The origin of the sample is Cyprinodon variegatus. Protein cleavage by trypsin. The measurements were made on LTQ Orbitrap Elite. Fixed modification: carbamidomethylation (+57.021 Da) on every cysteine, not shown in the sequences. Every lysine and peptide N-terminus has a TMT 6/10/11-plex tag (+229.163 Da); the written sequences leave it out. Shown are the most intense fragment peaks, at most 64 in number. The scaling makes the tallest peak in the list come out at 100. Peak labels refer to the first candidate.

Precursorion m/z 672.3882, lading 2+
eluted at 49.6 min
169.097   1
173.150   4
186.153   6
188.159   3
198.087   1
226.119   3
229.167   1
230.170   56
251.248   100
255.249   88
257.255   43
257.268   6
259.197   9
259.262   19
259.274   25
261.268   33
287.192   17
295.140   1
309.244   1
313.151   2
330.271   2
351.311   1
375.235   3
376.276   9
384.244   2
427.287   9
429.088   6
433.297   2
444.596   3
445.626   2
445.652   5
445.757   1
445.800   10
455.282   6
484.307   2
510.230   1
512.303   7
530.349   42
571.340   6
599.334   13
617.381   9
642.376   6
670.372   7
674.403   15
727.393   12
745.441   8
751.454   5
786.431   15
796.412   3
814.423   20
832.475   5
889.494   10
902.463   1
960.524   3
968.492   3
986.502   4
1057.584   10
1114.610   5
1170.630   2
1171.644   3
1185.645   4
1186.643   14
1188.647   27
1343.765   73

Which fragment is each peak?
376.276,y1
433.297,y2
530.349,y3
617.381,y4
674.403,y5
745.441,y6
832.475,y7
889.494,y8
960.524,y9
1057.584,y10
287.192,b1
384.244,b2
455.282,b3
512.303,b4
599.334,b5
670.372,b6
727.393,b7
814.423,b8
968.492,b10
796.412,b8-H2O
259.197,a1
427.287,a3
484.307,a4
571.340,a5
642.376,a6
786.431,a8
1343.765,precursor
226.119,int. PAG
313.151,int. PAGS
230.170,cleaved tag

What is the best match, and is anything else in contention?
GPAGSAGSPGK, almost certain

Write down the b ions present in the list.
b1, b2, b3, b4, b5, b6, b7, b8 and b10.